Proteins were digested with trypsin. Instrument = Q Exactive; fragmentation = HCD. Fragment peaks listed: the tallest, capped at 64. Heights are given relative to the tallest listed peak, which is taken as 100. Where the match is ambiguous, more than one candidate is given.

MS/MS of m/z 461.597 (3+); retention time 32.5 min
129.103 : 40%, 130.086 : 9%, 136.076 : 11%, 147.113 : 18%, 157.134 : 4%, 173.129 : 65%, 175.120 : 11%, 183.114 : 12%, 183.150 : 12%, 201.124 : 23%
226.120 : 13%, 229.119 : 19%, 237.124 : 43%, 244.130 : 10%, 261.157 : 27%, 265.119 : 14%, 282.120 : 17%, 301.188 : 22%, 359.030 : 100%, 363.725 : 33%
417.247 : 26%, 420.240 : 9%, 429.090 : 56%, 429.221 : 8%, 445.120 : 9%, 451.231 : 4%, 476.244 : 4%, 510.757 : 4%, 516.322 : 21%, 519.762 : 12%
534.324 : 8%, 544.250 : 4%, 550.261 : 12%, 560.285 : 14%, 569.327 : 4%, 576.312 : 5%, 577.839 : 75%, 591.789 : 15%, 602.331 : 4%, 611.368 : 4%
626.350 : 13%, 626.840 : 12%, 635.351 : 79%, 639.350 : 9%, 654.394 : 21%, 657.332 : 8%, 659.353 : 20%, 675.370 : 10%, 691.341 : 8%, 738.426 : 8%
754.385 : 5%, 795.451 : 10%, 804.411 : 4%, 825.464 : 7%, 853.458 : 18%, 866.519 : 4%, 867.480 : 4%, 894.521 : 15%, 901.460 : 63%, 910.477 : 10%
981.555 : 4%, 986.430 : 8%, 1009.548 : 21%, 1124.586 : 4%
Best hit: IDSGRQPLVGVNK (confident, 99%)
Elemental formula: C59H103N19O19
Share of listed intensity explained: 38%
Bonds covered: 9 of 12
Observed mass: 1381.769 Da
Fragment assignments: 129.103 -> y1-H2O, 130.086 -> y1-NH3, 147.113 -> y1, 201.124 -> a2, 229.119 -> b2, 244.130 -> y2-NH3, 261.157 -> y2, 363.725 -> y7^2, 417.247 -> y4, 429.221 -> int(SGRQ), 516.322 -> y5, 534.324 -> y10^2, 569.327 -> y11-NH3^2, 577.839 -> y11^2, 626.350 -> y12-H2O^2, 626.840 -> y12-NH3^2, 635.351 -> y12^2, 657.332 -> b6, 754.385 -> b7, 867.480 -> b8